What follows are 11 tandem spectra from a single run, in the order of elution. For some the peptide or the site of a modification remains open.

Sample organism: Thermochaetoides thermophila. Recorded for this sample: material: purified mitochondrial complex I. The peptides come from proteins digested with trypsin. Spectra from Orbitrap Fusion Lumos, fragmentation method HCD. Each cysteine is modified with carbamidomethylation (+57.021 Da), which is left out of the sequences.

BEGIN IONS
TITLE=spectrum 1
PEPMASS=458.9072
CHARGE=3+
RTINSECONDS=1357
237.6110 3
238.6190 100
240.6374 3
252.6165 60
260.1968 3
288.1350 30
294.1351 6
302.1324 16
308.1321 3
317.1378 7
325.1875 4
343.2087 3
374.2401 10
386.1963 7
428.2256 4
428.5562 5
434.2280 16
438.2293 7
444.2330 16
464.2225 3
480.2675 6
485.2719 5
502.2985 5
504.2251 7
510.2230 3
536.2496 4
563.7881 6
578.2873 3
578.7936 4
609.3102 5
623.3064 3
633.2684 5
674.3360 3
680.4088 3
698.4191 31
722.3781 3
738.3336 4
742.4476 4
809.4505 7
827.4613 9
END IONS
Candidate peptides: {"RSVHEPVQTGLK with an aluminium ion in place of three protons (+23.958 Da); the site is not settled": "40%"}
Observed mass: 1373.700 Da
Peak identities: b5^2+ at 317.1378, b4 at 480.2675, b5 at 633.2684, y7 at 742.4476, b5-18^2+ at 308.1321, b3 at 343.2087, y2 at 260.1968, b4^2+ at 240.6374

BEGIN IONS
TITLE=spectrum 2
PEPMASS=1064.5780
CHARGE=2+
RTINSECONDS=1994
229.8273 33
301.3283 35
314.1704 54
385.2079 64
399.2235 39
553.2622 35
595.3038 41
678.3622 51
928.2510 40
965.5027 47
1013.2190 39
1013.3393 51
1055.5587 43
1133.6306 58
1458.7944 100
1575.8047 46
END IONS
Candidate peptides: {"VVDALGNPIDGKGPINYKEK selected as M+1": "60%"}
Observed mass: 2127.141 Da (M+1 peak)
Peak identities: y13 at 1458.7944, b4 at 385.2079, y10 at 1133.6306, b3 at 314.1704, prec-17^2+ at 1055.5587, internal-VDAL at 399.2235

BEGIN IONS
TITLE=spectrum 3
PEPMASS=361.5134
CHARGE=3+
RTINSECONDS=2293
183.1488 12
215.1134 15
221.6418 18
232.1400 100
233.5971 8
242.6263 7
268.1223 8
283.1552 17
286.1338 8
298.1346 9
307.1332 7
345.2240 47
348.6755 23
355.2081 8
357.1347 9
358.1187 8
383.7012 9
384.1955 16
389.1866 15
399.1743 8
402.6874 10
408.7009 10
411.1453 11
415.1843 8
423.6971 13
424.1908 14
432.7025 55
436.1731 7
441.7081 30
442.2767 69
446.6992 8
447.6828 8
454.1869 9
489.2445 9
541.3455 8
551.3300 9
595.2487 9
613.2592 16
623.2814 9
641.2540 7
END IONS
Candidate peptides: {"SIDAMVPIGR with an aluminium ion in place of three protons (+23.958 Da); the site is not settled": "90%"}
Observed mass: 1081.518 Da
Peak identities: y2 at 232.1400, y4 at 442.2767, y8-18^2+ at 432.7025, y3 at 345.2240, y8^2+ at 441.7081, y4^2+ at 221.6418, a6 at 613.2592, y2-17 at 215.1134, b4 at 411.1453, y9-18^2+ at 489.2445, y5 at 541.3455, b6 at 641.2540

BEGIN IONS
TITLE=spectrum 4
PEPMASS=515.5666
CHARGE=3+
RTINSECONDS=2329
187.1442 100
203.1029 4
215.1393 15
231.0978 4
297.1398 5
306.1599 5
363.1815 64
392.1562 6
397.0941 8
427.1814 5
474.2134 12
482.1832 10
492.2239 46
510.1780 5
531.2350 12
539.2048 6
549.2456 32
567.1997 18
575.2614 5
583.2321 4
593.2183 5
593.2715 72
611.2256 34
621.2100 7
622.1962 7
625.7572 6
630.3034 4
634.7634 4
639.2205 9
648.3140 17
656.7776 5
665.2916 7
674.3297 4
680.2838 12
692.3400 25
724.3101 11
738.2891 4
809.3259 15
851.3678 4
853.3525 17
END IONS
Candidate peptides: {"TLQDELEVTEGMR with an aluminium ion in place of three protons (+23.958 Da); the site is not settled": "90%"}
Observed mass: 1543.678 Da
Peak identities: a2 at 187.1442, y5 at 593.2715, y3 at 363.1815, y4 at 492.2239, b5 at 611.2256, y6 at 692.3400, b7 at 853.3525, b2 at 215.1393, y4-18 at 474.2134, b6 at 724.3101, b4 at 482.1832, internal-QD[Cation:Al]E at 397.0941, b5-18 at 593.2183, y11-18^2+ at 656.7776, y5^2+ at 297.1398, internal-LQD[Cation:Al]E at 510.1780, y5-18 at 575.2614, y2 at 306.1599, internal-TE-28 at 203.1029, a5 at 583.2321, y6-18 at 674.3297, internal-TE at 231.0978

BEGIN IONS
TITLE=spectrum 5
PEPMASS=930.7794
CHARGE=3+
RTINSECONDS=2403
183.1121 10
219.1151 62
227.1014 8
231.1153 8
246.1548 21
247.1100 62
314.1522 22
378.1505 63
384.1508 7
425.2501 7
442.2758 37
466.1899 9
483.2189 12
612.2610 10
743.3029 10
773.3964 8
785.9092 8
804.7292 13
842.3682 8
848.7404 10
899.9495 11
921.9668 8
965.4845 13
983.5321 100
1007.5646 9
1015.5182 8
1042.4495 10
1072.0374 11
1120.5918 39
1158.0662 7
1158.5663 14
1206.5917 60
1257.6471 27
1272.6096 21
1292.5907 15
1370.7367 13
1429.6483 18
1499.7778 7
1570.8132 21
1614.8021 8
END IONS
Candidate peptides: {"M[Oxidation]VMPGDNVEMVAEIHHPIAMEPGLR selected as M+1": "85%", "MVM[Oxidation]PGDNVEMVAEIHHPIAMEPGLR selected as M+1": "15%"}
Localization is not certain.
Bond coverage: 13 of 24
Observed mass: 2789.316 Da (M+1 peak)
Peak identities under the best match: y9 at 983.5321, b3 at 378.1505, b2 at 247.1100, a2 at 219.1151, y22^2+ at 1206.5917, y10 at 1120.5918, y4 at 442.2758, y11 at 1257.6471, b3-64 at 314.1522, y14 at 1570.8132, y21^2+ iso1 at 1158.5663, y17^2+ at 965.4845, y22^3+ at 804.7292, y12 at 1370.7367, internal-PGDNV at 483.2189, y19^2+ at 1072.0374, b2-64 at 183.1121, internal-PGDNVE at 612.2610, y14^2+ at 785.9092, internal-EP at 227.1014, y7 at 773.3964, internal-VM at 231.1153, y13 at 1499.7778, y21^2+ at 1158.0662, y4-17 at 425.2501, internal-PGDN at 384.1508

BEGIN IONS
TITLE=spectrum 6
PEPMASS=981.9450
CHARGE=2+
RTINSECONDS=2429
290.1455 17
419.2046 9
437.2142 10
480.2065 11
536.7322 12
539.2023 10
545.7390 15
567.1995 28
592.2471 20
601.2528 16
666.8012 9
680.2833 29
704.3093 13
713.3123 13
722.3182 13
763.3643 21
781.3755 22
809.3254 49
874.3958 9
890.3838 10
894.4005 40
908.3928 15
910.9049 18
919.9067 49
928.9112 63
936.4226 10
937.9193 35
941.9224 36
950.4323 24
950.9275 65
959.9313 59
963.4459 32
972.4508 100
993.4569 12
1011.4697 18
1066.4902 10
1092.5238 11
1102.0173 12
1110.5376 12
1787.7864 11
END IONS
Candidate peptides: {"TLQDELEVTEGMRFDR and an aluminium ion in place of three protons (+23.958 Da), position not fixed by the fragments": "40%"}
Observed mass: 1961.875 Da
Peak identities: y6 at 781.3755, y6-18 at 763.3643, y8 at 1011.4697, y2 at 290.1455, y9 at 1110.5376, y8-18 at 993.4569, y9-18 at 1092.5238, y3 at 437.2142, y3-18 at 419.2046

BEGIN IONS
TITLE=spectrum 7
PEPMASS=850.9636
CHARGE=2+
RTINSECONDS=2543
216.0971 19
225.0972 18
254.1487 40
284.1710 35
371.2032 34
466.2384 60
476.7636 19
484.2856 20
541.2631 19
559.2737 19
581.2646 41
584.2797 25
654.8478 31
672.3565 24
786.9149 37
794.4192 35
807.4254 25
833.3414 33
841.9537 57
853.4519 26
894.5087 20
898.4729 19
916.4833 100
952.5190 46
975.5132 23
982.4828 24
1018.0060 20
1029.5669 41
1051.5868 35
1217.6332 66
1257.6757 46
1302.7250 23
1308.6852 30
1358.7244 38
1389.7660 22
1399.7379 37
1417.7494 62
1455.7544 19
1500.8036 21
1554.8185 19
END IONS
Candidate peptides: none found
Observed mass: 1699.913 Da

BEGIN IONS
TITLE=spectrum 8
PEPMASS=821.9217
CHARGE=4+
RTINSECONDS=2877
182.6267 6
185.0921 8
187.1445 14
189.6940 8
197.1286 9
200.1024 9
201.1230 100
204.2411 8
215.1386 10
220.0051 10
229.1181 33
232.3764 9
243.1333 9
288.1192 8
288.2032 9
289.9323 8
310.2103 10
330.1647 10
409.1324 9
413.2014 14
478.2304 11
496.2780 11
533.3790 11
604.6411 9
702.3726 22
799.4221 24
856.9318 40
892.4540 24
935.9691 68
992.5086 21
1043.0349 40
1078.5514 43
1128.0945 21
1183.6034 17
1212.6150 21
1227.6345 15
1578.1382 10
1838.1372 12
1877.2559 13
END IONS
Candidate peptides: {"DITTSAEIAQVATISAN[Deamidated]GDQHIGKLIASAMEK": "90%"}
Bond coverage: 12 of 31
Observed mass: 3283.658 Da
Peak identities: a2 at 201.1230, y18^2+ at 935.9691, y21^2+ at 1078.5514, y20^2+ at 1043.0349, y16^2+ at 856.9318, b2 at 229.1181, y17^2+ at 892.4540, y15^2+ at 799.4221, y22^2+ at 1128.0945, y19^2+ at 992.5086, y24^2+ at 1227.6345, internal-IT-28 at 187.1445, b4-18 at 413.2014, y4 at 478.2304, b3 at 330.1647, internal-IT at 215.1386, internal-AQ at 200.1024, internal-EI at 243.1333, internal-IT-18 at 197.1286, internal-SAE at 288.1192

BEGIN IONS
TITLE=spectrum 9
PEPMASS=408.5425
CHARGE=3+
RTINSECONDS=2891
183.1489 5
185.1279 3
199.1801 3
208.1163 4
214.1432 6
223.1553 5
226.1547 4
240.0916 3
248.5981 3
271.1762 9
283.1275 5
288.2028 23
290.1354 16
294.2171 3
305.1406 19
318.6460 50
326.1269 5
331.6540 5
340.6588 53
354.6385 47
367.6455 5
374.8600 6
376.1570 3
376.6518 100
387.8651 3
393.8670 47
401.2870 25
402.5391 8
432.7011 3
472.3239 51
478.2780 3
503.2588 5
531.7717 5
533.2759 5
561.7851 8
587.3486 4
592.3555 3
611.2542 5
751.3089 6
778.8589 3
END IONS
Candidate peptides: {"TGPMVLDALLR + a calcium ion in place of two protons (+37.947 Da) (site open)": "90%"}
Observed mass: 1222.606 Da
Peak identities: y4 at 472.3239, y3 at 401.2870, y2 at 288.2028, y2-17 at 271.1762, prec-18^3+ at 402.5391, y10^2+ at 561.7851, y10^3+ at 374.8600, y9^2+ at 533.2759

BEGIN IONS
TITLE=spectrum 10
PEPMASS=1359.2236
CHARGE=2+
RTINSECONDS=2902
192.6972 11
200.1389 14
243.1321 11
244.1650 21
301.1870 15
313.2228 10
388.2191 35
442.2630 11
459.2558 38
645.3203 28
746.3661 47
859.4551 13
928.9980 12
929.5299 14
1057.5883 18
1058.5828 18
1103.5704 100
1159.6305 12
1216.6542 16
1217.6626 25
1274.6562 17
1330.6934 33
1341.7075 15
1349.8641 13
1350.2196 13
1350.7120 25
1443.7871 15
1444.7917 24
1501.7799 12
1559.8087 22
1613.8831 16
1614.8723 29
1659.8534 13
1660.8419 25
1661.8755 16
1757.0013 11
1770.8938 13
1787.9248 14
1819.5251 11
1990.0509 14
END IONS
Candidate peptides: {"AKIELSSSLQTDINLPFITADASGPK selected as M+1": "90%", "AKIELSSSLQ[Deamidated]TDINLPFITADASGPK": "5%"}
The 1 Da shift has two readings: isotope or deamidation.
Bond coverage: 16 of 25
Observed mass: 2716.433 Da (M+1 peak)
Peak identities under the best match: y11 at 1103.5704, y8 at 746.3661, y5 at 459.2558, y4 at 388.2191, y13 at 1330.6934, y7 at 645.3203, y12 iso1 at 1217.6626, prec-17^2+ iso1 at 1350.7120, y14 iso1 at 1444.7917, y2 at 244.1650, b10 iso1 at 1058.5828, b10 at 1057.5883, y12 at 1216.6542, b15 at 1613.8831, y14 at 1443.7871, y3 at 301.1870, b2 at 200.1389, b9 at 929.5299, y17 at 1787.9248, prec-17^2+ at 1350.2196, y17-17 at 1770.8938, y16 at 1659.8534, y9 at 859.4551, internal-IE at 243.1321, b4 at 442.2630, b3 at 313.2228

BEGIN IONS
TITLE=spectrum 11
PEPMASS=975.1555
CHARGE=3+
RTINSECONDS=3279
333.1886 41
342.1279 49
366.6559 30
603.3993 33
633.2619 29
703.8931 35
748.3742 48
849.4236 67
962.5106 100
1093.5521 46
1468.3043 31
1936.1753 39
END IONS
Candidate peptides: {"LSLNEPYTVAGVDPEDLM[Oxidation]LTACLAASR selected as M+1": "45%", "LSLNEPYTVAGVDP[Oxidation]EDLMLTACLAASR selected as M+1": "5%", "LSLNEP[Oxidation]YTVAGVDPEDLMLTACLAASR selected as M+1": "5%"}
Localization is not certain.
Observed mass: 2922.445 Da (M+1 peak)
Peak identities under the best match: y9 at 962.5106, y8 at 849.4236, internal-DPE at 342.1279, y7 at 748.3742, y3 at 333.1886